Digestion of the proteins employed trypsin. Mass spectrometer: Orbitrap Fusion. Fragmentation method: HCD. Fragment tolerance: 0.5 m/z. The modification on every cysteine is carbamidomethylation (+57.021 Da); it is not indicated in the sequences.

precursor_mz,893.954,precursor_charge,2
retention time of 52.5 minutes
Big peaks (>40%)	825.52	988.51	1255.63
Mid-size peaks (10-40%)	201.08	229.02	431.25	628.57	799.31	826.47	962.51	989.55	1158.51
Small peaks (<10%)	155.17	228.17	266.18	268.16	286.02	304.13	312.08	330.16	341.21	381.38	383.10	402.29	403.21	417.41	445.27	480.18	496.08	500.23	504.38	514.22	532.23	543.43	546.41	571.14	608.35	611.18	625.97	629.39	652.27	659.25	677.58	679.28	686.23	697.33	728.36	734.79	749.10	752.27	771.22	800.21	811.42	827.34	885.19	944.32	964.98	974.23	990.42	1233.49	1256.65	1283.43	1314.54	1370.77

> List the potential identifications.
* DITSDPGIYPPADVQAK, 0.90

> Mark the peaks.
y8 825.52
y9 988.51
y12 1255.63
y8 M+1 826.47
b2 229.02
b8 799.31
y9 M+1 989.55
b9 962.51
a2 or y2-NH3 201.08
y11 1158.51
y12 2+ 628.57
y12 M+1 1256.65
b5-H2O 514.22
b3 330.16
y7 728.36
b7 686.23
b3-H2O 312.08
b6-H2O 611.18
b9-H2O 944.32
y13 1370.77
y4 445.27
b5 532.23
a13 1314.54
b8 M+1 800.21

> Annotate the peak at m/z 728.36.
m/z 728.36 is y7: the last 7 residues (PADVQAK), charge 1+.